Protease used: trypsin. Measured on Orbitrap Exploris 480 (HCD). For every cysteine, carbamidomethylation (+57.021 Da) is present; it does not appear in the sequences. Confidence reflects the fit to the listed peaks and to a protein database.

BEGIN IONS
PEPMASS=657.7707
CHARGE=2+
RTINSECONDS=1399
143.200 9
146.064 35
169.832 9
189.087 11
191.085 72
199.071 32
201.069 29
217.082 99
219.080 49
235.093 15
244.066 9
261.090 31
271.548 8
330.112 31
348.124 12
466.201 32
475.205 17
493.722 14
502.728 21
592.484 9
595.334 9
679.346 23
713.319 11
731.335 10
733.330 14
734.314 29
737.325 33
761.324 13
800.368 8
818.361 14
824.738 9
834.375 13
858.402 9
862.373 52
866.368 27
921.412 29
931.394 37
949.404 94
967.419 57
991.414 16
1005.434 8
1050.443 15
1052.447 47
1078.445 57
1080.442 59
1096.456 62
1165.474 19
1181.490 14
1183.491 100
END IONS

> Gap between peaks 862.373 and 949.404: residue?
Difference 87.031, in line with serine (S) (residue mass 87.032).

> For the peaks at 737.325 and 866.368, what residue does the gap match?
gap=129.043; residue=glutamate (E); residue mass=129.043

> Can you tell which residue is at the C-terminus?
Serine, S.

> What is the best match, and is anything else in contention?
1. MSETERQSMES - almost certain, 99%

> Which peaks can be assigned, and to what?
1183.49,y_10
217.08,y_2-H2O
949.40,b_8
191.09,a_2
1096.46,y_9
1080.44,b_9
1078.45,y_9-H2O
967.42,y_8
862.37,b_7
219.08,b_2
1052.45,a_9
931.39,b_8-H2O
737.33,y_6
466.20,b_8-H2O++
261.09,int. ME
330.11,b_3-H2O
201.07,b_2-H2O
734.31,b_6
921.41,a_8
866.37,y_7
1165.47,y_10-H2O
475.21,b_8++
235.09,y_2
834.38,a_7
348.12,b_3